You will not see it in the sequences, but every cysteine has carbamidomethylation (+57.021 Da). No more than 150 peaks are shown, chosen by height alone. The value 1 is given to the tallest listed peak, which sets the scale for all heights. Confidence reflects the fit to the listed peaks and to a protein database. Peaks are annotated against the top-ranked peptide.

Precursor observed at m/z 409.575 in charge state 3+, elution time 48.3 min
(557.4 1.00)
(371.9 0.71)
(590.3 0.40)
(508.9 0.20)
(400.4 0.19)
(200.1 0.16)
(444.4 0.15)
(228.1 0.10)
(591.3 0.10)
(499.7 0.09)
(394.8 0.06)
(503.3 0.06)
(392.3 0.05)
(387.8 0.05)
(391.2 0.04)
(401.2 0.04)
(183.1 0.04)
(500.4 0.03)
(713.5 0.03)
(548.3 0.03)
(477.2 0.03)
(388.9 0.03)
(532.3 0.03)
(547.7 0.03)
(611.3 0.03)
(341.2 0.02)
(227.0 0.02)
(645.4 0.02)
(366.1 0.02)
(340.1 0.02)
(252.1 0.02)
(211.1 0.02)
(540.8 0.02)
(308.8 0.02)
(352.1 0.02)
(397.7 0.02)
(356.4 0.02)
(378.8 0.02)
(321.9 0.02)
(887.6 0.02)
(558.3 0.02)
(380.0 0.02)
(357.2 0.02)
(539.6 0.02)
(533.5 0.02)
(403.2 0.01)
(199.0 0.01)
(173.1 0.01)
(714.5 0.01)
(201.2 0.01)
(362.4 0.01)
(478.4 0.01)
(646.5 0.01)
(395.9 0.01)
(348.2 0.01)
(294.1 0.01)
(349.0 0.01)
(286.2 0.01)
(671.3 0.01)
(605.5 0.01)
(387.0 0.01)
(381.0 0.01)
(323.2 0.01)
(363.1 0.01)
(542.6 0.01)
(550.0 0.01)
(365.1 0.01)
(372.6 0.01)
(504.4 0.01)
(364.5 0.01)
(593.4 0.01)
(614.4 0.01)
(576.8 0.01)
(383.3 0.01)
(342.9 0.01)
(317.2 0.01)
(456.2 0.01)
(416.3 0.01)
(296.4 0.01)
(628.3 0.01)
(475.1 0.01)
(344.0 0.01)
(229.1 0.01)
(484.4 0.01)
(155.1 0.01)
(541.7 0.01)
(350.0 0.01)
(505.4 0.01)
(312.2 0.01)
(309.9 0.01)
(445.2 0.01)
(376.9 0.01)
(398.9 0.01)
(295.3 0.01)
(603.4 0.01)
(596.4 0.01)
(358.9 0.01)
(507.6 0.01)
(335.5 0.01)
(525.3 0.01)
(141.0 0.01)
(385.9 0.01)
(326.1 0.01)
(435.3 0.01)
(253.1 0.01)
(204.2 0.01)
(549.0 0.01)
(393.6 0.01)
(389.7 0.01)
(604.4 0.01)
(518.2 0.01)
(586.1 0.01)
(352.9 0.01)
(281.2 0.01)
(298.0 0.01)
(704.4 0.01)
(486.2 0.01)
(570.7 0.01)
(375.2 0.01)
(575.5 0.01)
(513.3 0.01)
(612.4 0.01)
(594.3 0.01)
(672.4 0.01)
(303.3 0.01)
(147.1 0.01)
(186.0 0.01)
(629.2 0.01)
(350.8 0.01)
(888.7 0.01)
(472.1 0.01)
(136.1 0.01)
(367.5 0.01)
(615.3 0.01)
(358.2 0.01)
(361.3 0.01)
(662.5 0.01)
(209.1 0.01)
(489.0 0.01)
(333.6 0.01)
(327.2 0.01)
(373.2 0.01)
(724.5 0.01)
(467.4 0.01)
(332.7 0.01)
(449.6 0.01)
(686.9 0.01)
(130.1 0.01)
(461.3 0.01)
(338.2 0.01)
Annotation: 503.3 = y(4), 252.1 = y(4)²⁺, 444.4 = y(8)²⁺, 508.9 = y(9)²⁺ +E, 557.4 = y(10)²⁺ +P, 371.9 = y(10)³⁺, 211.1 = b(2) +LP, 340.1 = b(3) +E, 611.3 = b(6) +PSS, 540.8 = b(10)²⁺, 499.7 = y(9)-H2O²⁺, 548.3 = y(10)-H2O²⁺, 183.1 = a(2), 504.4 = y(4) 13C, 612.4 = b(6) 13C
Putative IDs:
  LPEPSSISLRK 99%
PTMs: none
Share of listed intensity explained: 50%
Backbone bonds with an ion: 6 of 10
Order taken from the database: P4-S6, S8-R10

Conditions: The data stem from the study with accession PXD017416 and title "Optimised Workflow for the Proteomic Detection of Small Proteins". Source organism: Bacillus subtilis subsp. subtilis str. 168. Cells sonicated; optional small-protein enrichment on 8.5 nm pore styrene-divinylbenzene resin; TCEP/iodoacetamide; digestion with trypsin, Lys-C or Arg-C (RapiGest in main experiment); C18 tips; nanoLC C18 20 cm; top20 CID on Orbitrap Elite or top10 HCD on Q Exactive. Sample details: strain: 168 trp+; material: cells; extract: Lys-C digest; method: LTQ Orbitrap Elite, CID. For digestion, trypsin was used. Ions fragmented via CID. Fragment masses are of low resolution, good to about 0.5 m/z.